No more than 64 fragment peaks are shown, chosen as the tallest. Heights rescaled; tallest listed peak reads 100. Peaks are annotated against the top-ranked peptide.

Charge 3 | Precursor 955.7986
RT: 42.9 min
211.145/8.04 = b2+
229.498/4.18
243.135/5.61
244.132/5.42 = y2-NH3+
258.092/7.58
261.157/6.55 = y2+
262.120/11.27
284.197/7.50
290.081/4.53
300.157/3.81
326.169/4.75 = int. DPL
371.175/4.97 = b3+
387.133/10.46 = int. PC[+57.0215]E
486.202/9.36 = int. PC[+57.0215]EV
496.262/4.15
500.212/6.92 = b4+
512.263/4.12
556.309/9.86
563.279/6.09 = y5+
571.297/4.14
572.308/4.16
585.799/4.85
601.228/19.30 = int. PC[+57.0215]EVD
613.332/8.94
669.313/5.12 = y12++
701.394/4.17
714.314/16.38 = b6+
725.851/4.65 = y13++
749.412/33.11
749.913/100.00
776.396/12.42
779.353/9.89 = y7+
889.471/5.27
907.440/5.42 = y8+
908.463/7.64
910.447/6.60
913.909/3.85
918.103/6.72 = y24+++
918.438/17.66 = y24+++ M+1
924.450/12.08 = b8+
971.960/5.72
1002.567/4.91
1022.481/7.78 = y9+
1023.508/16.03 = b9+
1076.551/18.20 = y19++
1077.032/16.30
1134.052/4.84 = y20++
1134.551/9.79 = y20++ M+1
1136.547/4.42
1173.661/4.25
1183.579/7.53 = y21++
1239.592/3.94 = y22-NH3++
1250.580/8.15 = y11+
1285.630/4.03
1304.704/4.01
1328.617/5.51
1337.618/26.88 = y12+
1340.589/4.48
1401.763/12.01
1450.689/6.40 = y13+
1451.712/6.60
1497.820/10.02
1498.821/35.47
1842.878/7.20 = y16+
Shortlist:
- LPC[+57.0215]EVDPLVFNMISDIDKSENSTNK - secure, 99%
Formula: C122H197N31O44S2
Precursor mass error: +5.8 ppm
Intensity explained: 42%
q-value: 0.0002
Precursor neutral mass: 2864.374 Da
Probably mixed in: IGIEPPMGILIYGPPGTGK/2 at m/z 955.53, with b3+ 284.197, y6+ 556.309, y7+ 613.332, y8+ 776.396, y10+ 1002.567, y15+ 1497.820

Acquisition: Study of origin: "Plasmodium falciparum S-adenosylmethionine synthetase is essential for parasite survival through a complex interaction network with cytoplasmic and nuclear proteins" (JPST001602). Conditions of this sample: organism: Plasmodium falciparum; strain: NF54; extract: streptavidin pull-down of biotinylated proteins; method: nanoLC-MS/MS Orbitrap Exploris 480 DDA positive mode. The proteins were cleaved with trypsin. Fragmentation | HCD.